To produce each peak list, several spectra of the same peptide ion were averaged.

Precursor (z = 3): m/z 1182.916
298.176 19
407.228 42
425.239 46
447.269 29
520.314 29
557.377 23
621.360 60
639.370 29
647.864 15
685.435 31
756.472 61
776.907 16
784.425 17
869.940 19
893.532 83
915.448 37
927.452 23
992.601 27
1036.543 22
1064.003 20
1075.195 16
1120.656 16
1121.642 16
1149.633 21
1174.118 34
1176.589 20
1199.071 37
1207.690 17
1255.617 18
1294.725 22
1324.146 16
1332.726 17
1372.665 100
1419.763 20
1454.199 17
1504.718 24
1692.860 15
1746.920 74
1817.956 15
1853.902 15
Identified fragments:
y5: 557.377
y6 +Q: 685.435
y7 +A: 756.472
y8 +H: 893.532
y8^2: 447.269
y9 +V: 992.601
y10 +Q: 1120.656
y11 +S: 1207.690
y12 +S: 1294.725
y12^2: 647.864
y14^2 +EE: 776.907
y16^2 +AD: 869.940
y17 +D: 1853.902
y17^2: 927.452
y20^2 +GTN(deam): 1064.003
y30^3: 1075.195
b4: 425.239
b6 +LT: 639.370
b9 +YPH: 1036.543
b10 +I: 1149.633
b4-H2O: 407.228
b5-H2O: 520.314
b6-H2O: 621.360
b7-H2O: 784.425
a10: 1121.642
Candidate sequences:
  Q(pyro)IVTLTYPHIGN(deam)VGTN(deam)DADEESSQVHAQGLVIR [99%]
Modified residues: cyclisation to pyroglutamate on Q1, deamidation on N12 and deamidation on N16
Chemical formula: C153H240N42O55
Bonds covered: 17 of 32
Protein match: Carbamoyl phosphate synthase small chain (carA, P0A6F1)
Position in protein: 51-83
Protein's organism: Escherichia coli

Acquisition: The material is from Escherichia coli. The peptide ions were fragmented by HCD.